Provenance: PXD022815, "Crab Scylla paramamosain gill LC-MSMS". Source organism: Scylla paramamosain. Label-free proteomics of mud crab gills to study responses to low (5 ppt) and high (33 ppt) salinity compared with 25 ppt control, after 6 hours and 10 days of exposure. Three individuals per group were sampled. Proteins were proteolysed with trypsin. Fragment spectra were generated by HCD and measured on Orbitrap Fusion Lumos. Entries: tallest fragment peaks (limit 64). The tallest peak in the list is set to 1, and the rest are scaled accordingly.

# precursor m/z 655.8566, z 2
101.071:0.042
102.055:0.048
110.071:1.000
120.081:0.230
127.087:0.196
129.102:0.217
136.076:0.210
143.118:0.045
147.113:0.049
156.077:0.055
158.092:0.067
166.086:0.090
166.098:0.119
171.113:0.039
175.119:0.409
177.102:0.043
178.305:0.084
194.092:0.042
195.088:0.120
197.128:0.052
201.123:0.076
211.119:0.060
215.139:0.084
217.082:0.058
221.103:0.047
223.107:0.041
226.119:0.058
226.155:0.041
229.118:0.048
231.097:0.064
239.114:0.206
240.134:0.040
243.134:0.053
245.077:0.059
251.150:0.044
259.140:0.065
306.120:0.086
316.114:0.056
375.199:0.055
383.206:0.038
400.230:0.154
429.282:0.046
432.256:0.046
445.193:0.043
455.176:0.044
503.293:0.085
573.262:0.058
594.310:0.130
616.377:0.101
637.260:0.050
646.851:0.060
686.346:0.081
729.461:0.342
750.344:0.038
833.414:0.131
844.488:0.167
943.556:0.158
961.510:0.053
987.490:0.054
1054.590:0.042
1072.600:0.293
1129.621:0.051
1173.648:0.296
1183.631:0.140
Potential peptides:
- HTEVDIIAGVTR, 0.99
Modified residues: none
Chemical formula: C56H95N17O19
Calculated mass: 1309.6990 Da
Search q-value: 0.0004
Protein's organism: Scylla paramamosain
Observed mass: 1309.699 Da
Assigned peaks:
101.071:0.042 [none]
102.055:0.048 [imm(E)]
110.071:1.000 [imm(H)]
120.081:0.230 [none]
127.087:0.196 [none]
129.102:0.217 [none]
136.076:0.210 [none]
143.118:0.045 [none]
147.113:0.049 [none]
156.077:0.055 [none]
158.092:0.067 [y(1)-17]
166.086:0.090 [none]
166.098:0.119 [none]
171.113:0.039 [none]
175.119:0.409 [y(1)]
177.102:0.043 [none]
178.305:0.084 [none]
194.092:0.042 [none]
195.088:0.120 [none]
197.128:0.052 [none]
201.123:0.076 [int. VT]
211.119:0.060 [a(2)]
215.139:0.084 [none]
217.082:0.058 [none]
221.103:0.047 [b(2)-18]
223.107:0.041 [none]
226.119:0.058 [none]
226.155:0.041 [none]
229.118:0.048 [int. EV]
231.097:0.064 [int. TE]
239.114:0.206 [b(2)]
240.134:0.040 [none]
243.134:0.053 [none]
245.077:0.059 [none]
251.150:0.044 [none]
259.140:0.065 [y(2)-17]
306.120:0.086 [none]
316.114:0.056 [none]
375.199:0.055 [none]
383.206:0.038 [none]
400.230:0.154 [none]
429.282:0.046 [none]
432.256:0.046 [y(4)]
445.193:0.043 [int. TEVD]
455.176:0.044 [none]
503.293:0.085 [y(5)]
573.262:0.058 [none]
594.310:0.130 [none]
616.377:0.101 [y(6)]
637.260:0.050 [none]
646.851:0.060 [parent-18^2]
686.346:0.081 [none]
729.461:0.342 [y(7)]
750.344:0.038 [none]
833.414:0.131 [none]
844.488:0.167 [y(8)]
943.556:0.158 [y(9)]
961.510:0.053 [none]
987.490:0.054 [none]
1054.590:0.042 [y(10)-18]
1072.600:0.293 [y(10)]
1129.621:0.051 [none]
1173.648:0.296 [y(11)]
1183.631:0.140 [none]